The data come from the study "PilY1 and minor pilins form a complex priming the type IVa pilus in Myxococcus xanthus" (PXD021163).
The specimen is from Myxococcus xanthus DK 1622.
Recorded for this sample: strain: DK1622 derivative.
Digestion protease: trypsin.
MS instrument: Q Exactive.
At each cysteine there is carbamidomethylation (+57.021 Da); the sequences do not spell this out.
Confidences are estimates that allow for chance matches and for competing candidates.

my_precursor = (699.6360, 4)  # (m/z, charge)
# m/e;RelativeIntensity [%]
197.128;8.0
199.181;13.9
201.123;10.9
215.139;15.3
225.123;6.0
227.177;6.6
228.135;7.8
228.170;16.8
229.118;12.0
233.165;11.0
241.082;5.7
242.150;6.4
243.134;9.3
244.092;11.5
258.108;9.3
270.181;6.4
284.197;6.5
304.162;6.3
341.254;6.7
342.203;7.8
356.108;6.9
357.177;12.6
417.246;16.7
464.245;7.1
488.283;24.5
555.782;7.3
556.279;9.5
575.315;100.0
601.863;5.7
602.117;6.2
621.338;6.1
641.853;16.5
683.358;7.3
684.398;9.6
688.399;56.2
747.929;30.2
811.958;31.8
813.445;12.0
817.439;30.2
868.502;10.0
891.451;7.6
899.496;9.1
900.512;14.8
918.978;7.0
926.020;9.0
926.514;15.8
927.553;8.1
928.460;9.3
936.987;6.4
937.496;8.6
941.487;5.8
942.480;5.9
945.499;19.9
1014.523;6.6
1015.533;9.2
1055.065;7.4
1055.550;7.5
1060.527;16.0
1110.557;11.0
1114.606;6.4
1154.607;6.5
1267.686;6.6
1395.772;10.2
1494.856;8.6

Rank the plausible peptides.
VKIELSTRPEELVQLDQEISALER [0.99]

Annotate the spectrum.
| m/z | ion |
|---|---|
| 304.162 | y2 |
| 417.246 | y3 |
| 488.283 | y4 |
| 575.315 | y5 |
| 688.399 | y6 |
| 817.439 | y7 |
| 945.499 | y8 |
| 1060.527 | y9 |
| 899.496 | y23^3 |
| 228.170 | b2 |
| 341.254 | b3 |
| 927.553 | b8 |
| 641.853 | b11^2 |
| 1395.772 | b12 |
| 1494.856 | b13 |
| 747.929 | b13^2 |
| 811.958 | b14^2 |
| 868.502 | b15^2 |
| 926.020 | b16^2 |
| 464.245 | y8-H2O^2 |
| 201.123 | internal LS |
| 215.139 | internal IE-CO |
| 225.123 | internal IE-H2O |
| 228.135 | internal VQ |
| 229.118 | internal LD |
| 242.150 | internal QL |
| 243.134 | internal IE |
| 244.092 | internal DQ |
| 258.108 | internal QE |
| 342.203 | internal ELV |
| 357.177 | internal QLD |
| 926.514 | b16^2 iso1 |